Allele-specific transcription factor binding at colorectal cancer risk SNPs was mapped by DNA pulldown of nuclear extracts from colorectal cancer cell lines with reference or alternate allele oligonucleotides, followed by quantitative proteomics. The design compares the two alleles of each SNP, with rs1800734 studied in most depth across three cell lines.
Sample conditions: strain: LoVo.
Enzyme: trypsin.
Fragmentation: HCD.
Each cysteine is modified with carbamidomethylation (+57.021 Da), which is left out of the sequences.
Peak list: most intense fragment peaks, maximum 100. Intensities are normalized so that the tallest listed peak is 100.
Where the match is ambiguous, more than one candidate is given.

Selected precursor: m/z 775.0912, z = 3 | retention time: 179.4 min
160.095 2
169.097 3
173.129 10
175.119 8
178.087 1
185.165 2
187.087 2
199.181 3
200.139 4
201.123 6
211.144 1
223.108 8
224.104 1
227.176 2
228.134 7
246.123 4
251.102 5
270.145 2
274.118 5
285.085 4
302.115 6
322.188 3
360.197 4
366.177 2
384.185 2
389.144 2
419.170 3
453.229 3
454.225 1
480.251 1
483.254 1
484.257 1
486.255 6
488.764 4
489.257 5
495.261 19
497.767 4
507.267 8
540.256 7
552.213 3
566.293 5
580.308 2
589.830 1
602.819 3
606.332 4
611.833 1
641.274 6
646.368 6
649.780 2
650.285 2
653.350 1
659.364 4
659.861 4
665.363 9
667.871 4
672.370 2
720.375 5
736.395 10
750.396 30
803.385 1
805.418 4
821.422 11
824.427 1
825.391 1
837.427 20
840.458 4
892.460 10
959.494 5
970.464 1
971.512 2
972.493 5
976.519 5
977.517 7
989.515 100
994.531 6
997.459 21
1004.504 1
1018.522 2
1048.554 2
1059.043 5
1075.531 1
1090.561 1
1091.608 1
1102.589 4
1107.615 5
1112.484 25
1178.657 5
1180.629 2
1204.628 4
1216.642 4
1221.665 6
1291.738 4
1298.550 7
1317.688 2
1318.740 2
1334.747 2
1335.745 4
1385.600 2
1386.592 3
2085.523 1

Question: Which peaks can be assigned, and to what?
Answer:
* 175.12 = y1 +R
* 360.20 = y3 +AN
* 507.27 = y4 +F
* 606.33 = y5 +V
* 720.38 = y6 +N
* 821.42 = y7 +T
* 892.46 = y8 +A
* 989.52 = y9 +P
* 495.26 = y9^2+
* 1102.59 = y10 +I
* 1216.64 = y11 +N
* 201.12 = b2 +SI
* 566.29 = b5 +VEH
* 665.36 = b6 +V
* 736.40 = b7 +A
* 994.53 = b9 +SK[Carbamyl]
* 497.77 = b9^2+
* 1107.62 = b10 +L
* 1221.67 = b11 +N
* 1334.75 = b12 +I
* 667.87 = b12^2+
* 971.51 = y9-H2O
* 972.49 = y9-NH3
* 486.26 = y9-H2O^2+
* 805.42 = b8-H2O
* 976.52 = b9-H2O
* 977.52 = b9-NH3
* 488.76 = b9-H2O^2+
* 489.26 = b9-NH3^2+
* 1204.63 = b11-NH3
* 602.82 = b11-NH3^2+
* 659.36 = b12-NH3^2+
* 173.13 = a2
* 169.10 = int. PA
* 200.14 = int. LN-CO
* 211.14 = int. IP
* 228.13 = int. LN
* 270.15 = int. PAT
* 366.18 = int. VEH
* 384.19 = int. PATN
* 483.25 = int. PATNV
* 659.86 = b12-NH3^2+ 13C

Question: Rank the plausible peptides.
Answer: SIVEHVASK[Carbamyl]LNIPATNVFANR (0.99)

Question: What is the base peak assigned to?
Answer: Peak at m/z 989.515, assigned y9: the last 9 residues (PATNVFANR), charge 1+.